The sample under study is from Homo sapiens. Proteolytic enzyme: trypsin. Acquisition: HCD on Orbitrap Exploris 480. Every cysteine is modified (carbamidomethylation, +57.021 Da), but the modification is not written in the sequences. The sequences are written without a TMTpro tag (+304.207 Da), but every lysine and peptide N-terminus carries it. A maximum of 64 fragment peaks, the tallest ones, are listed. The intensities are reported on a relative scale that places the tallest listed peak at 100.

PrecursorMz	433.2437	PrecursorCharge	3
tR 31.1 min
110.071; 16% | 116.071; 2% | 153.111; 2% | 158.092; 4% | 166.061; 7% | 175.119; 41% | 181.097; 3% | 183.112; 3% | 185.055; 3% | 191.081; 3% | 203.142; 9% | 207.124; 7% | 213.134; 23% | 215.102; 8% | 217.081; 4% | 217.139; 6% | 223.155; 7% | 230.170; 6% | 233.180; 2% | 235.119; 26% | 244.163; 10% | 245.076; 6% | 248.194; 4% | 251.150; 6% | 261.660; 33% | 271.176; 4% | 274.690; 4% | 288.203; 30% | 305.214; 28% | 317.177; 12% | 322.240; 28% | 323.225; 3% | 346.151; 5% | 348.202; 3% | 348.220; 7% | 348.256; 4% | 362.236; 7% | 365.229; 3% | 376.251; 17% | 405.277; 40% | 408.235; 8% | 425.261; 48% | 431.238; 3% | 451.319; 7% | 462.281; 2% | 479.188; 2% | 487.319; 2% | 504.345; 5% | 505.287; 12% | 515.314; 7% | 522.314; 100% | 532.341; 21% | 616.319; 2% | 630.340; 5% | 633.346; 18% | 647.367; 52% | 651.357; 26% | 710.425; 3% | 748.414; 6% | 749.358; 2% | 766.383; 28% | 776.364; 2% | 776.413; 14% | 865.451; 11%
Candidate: QVN[+0.9840]EPHIR
Reliability: near certain, 99%
Also possible: none in contention
Modifications: deamidation on N3 | Error: -1.4 ppm | Explained intensity: 81% | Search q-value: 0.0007 | From protein: Collagen alpha-1(VI) chain (COL6A1, P12109) | Observed mass: 1296.709 Da
Ions assigned: 522.31 [y4] | 647.37 [b3] | 425.26 [y3] | 175.12 [y1] | 405.28 [a1] | 261.66 [y4++] | 288.20 [y2] | 766.38 [y6] | 305.21 [whole tag] | 235.12 [internal PH] | 651.36 [y5] | 213.13 [y3++] | 532.34 [b2] | 633.35 [y5-H2O] | 110.07 [H immonium] | 776.41 [b4] | 317.18 [y5-H2O++] | 505.29 [y4-NH3] | 865.45 [y7] | 408.24 [y3-NH3] | 215.10 [internal VN[+0.9840]] | 515.31 [b2-NH3] | 223.16 [internal HI-CO] | 207.12 [internal PH-CO] | 748.41 [a4] | 251.15 [internal HI] | 245.08 [internal N[+0.9840]E] | 630.34 [b3-NH3] | 504.35 [a2] | 217.08 [internal N[+0.9840]E-CO] | 271.18 [y2-NH3] | 158.09 [y1-NH3] | 348.20 [internal PHI] | 479.19 [internal N[+0.9840]EPH] | 749.36 [y6-NH3]